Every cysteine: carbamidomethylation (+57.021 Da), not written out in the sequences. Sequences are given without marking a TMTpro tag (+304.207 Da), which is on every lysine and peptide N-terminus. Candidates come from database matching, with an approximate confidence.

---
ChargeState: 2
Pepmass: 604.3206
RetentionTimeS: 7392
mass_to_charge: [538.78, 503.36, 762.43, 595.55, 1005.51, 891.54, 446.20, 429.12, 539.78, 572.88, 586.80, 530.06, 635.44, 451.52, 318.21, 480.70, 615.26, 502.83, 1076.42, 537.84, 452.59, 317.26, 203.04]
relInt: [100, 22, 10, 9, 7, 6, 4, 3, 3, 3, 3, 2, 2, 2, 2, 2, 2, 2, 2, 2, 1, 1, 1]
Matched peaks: y2 +AL = 203.04, y3 +N = 317.26, y4 +E = 446.20, b2 +FY = 615.26, b3 +F = 762.43, b4 +E = 891.54, b5 +N = 1005.51, b6 +A = 1076.42, y4-NH3 = 429.12, precursor-H2O++ = 595.55
Match: FYFENAL, 0.99
Calculated monoisotopic mass: 1206.6246 Da; Precursor error: +1.7 ppm; Bond coverage: 5 of 6; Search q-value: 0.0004; Species: Mus musculus; Precursor neutral mass: 1206.627 Da; Specificity: one end was not made by the enzyme; Stretches of unproven order: F1-Y2

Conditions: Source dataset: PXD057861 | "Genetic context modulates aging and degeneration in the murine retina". This one is from Mus musculus. Sample conditions: material: retina; mixed conditions: nine mouse strains at 4, 12 and 18 months, both sexes, plus pooled carrier channel. Protein cleavage by trypsin. MS/MS on Orbitrap Eclipse, fragmentation by CID. Expect fragment mass errors of up to 0.5 m/z.